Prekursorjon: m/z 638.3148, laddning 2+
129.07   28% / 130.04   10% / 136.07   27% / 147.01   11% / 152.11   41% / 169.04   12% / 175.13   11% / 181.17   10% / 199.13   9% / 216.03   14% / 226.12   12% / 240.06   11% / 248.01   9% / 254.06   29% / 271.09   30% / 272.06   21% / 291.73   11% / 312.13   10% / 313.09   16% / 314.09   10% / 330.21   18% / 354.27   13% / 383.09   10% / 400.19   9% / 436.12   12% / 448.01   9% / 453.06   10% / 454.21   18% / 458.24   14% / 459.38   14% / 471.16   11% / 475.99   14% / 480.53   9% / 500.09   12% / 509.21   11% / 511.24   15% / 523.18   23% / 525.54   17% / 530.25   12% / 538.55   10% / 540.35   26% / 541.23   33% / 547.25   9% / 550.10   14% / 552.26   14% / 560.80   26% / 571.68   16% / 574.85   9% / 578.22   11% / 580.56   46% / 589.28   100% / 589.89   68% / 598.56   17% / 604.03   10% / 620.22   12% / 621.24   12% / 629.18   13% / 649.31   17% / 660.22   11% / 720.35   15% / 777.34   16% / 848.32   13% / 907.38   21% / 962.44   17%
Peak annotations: y1-18 at 129.07, y1 at 147.01, y2-98 at 216.03, b2-17 at 254.06, b2 at 271.09, y2 at 314.09, y3-98 at 330.21, y5-98 at 458.24, b5 at 578.22, p-98^2 at 589.28, p-18^2 at 629.18, b6 at 649.31, b7 at 720.35, b8 at 777.34, b9 at 848.32, y10-98 at 907.38, b10 at 962.44
Putative peptide: NRPPLAAGANS[Phospho]K
Posterior probability: 0.99
Formula: C50H87N18O19P; Calculated monoisotopic mass: 1274.6132 Da; Error: +1.4 ppm; Intensity explained: 33%; Bond coverage: 8 of 11; Taxon: Mus musculus; Observed mass: 1274.615 Da

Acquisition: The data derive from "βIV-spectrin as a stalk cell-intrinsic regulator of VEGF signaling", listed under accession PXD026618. Sampled organism(s): Mus musculus. The sample: material: endothelial cells; extract: phosphopeptide enrichment, TiO2. Source instrument: Orbitrap Fusion Lumos. The fragment scans are low resolution (about ±0.5 m/z).